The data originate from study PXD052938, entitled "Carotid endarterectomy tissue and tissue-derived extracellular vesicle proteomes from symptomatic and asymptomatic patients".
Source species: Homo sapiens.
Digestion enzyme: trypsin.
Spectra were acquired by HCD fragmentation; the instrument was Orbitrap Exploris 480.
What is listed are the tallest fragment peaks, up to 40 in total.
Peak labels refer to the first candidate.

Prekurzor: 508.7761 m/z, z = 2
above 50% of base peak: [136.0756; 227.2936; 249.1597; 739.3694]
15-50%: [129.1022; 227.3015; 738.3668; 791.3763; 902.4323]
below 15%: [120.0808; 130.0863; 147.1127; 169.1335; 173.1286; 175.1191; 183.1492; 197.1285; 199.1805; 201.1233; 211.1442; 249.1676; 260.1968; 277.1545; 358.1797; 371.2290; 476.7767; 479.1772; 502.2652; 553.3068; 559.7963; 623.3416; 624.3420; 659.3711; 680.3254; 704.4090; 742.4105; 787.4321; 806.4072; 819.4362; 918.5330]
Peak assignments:
175.1191  y1 +R
659.3711  y5
806.4072  y6 +M(ox)
211.1442  b2 +PL
358.1797  b3 +M(ox)
742.4105  y6-64
183.1492  a2
476.7767  p-64^2
Sequence: PLM(ox)ELIER [low, 45%]; or another sequence or form [low, 55%]
Observed mass: 1015.538 Da